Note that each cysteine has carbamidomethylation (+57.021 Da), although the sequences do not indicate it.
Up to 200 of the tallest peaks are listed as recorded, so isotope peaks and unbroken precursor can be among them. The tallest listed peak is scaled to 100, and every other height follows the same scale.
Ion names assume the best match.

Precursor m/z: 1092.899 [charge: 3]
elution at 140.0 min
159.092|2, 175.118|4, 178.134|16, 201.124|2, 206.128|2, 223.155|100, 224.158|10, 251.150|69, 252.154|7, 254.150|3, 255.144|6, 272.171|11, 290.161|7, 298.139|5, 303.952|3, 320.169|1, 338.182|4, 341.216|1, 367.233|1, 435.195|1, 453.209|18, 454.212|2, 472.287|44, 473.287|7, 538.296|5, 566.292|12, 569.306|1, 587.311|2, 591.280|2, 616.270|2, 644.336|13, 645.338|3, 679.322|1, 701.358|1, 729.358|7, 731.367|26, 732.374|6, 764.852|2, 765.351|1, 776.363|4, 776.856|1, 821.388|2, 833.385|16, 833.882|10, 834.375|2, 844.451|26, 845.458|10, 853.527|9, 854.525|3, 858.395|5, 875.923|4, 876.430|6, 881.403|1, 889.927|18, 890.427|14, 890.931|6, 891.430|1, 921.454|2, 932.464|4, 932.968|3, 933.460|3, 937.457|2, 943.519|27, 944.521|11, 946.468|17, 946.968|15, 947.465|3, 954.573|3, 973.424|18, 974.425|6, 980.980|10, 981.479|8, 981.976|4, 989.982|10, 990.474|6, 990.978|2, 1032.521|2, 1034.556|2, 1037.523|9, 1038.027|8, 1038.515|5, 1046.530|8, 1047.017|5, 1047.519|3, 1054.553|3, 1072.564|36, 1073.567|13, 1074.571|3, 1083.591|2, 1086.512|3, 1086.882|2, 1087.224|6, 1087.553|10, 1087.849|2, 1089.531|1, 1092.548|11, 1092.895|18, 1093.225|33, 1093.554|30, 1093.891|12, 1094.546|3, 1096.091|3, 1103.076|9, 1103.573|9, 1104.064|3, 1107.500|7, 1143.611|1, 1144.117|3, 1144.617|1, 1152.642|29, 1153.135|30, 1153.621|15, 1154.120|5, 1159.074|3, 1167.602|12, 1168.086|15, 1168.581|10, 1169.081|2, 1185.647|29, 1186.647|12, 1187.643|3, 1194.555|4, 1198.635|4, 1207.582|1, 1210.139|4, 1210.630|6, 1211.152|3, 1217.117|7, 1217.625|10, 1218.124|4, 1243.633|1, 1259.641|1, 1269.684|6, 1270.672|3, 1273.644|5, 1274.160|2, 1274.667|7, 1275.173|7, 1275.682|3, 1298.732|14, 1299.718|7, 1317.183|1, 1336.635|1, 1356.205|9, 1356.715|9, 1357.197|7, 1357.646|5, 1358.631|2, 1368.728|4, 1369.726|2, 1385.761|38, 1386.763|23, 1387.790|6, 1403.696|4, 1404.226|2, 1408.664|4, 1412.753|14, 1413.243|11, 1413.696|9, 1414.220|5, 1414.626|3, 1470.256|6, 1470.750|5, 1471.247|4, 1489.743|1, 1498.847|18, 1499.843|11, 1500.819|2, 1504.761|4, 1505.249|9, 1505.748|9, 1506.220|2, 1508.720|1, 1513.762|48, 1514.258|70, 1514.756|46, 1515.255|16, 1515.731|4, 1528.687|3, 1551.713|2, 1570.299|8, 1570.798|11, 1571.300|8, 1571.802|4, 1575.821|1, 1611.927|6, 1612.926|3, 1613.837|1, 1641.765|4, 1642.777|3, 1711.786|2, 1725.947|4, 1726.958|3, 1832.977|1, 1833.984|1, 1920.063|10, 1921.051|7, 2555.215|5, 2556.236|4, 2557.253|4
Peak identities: 175.118: y1+, 272.171: y2+, 472.287: y4+, 587.311: y5+, 644.336: y6+, 731.367: y7+, 844.451: y8+, 943.519: y9+, 1072.564: y10+, 1185.647: y11+, 1298.732: y12+, 1385.761: y13+, 1498.847: y14+, 1611.927: y15+, 1920.063: y18+, 1096.091: y20++, 1152.642: y21++, 1210.139: y22++, 1274.667: y23++, 1356.205: y24++, 1412.753: y25++, 1470.256: y26++, 1513.762: y27++, 1570.299: y28++, 251.150: b2+, 338.182: b3+, 453.209: b4+, 566.292: b5+, 729.358: b6+, 858.395: b7+, 973.424: b8+, 1086.512: b9+, 1357.646: b11+, 679.322: b11++, 1551.713: b13+, 776.363: b13++, 833.385: b14++, 889.927: b15++, 946.468: b16++, 989.982: b17++, 1046.530: b18++, 1103.076: b19++, 1167.602: b20++, 1217.117: b21++, 1317.183: b23++, 255.144: y2-NH3+, 569.306: y5-H2O+, 1054.553: y10-H2O+, 1368.728: y13-NH3+, 1144.117: y21-NH3++, 1404.226: y25-NH3++, 1504.761: y27-H2O++, 1505.249: y27-NH3++, 320.169: b3-H2O+, 435.195: b4-H2O+, 881.403: b15-NH3++, 937.457: b16-H2O++, 980.980: b17-H2O++, 1037.523: b18-H2O++, 1159.074: b20-NH3++, 223.155: a2+, 538.296: a5+, 701.358: a6+, 1086.882: p-H2O+++, 1087.224: p-NH3+++, 1092.895: p+++, 201.124: IS internal, 341.216: NLI internal, 224.158: a2+ isotope, 252.154: b2+ isotope, 454.212: b4+ isotope, 473.287: y4+ isotope, 645.338: y6+ isotope, 732.374: y7+ isotope, 833.882: b14++ isotope, 845.458: y8+ isotope, 890.427: b15++ isotope, 890.931: b15++ 2nd isotope, 891.430: b15++ 3rd isotope, 944.521: y9+ isotope, 946.968: b16++ isotope, 947.465: b16++ 2nd isotope, 974.425: b8+ isotope, 981.479: b17-H2O++ isotope, 981.976: b17-H2O++ 2nd isotope, 1038.027: b18-H2O++ isotope, 1073.567: y10+ isotope, 1074.571: y10+ 2nd isotope, 1087.553: p-NH3+++ isotope, 1093.225: p+++ isotope, 1093.554: p+++ 2nd isotope, 1093.891: p+++ 3rd isotope, 1103.573: b19++ isotope, 1144.617: y21-NH3++ isotope, 1153.135: y21++ isotope, 1186.647: y11+ isotope, 1187.643: y11+ 2nd isotope, 1217.625: b21++ isotope, 1218.124: b21++ 2nd isotope, 1275.173: y23++ isotope, 1275.682: y23++ 2nd isotope, 1356.715: y24++ isotope, 1369.726: y13-NH3+ isotope, 1386.763: y13+ isotope, 1413.243: y25++ isotope, 1470.750: y26++ isotope, 1471.247: y26++ 2nd isotope, 1499.843: y14+ isotope, 1505.748: y27-NH3++ isotope, 1514.258: y27++ isotope, 1514.756: y27++ 2nd isotope, 1515.255: y27++ 3rd isotope, 1570.798: y28++ isotope, 1571.300: y28++ 2nd isotope, 1571.802: y28++ 3rd isotope, 1612.926: y15+ isotope, 1921.051: y18+ isotope
Suggested sequence: HISDLYEDLRDGHNLISLLEVLSGDSLPR - near certain, 99%
Mods: none
Elemental formula: C143H230N40O48
Calculated mass: 3275.6786 Da
Intensity explained: 82%
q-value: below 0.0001
From protein: Plectin (PLEC, Q15149)
Residues: 199-227
Protein's organism: Homo sapiens

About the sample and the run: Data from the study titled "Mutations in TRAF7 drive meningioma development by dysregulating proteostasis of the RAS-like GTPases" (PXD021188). Organism: Homo sapiens. Experimental condition: material: primary meningeal cells; extract: tryptic digest, total proteome. The digestion used trypsin. Acquisition was done on Q Exactive HF.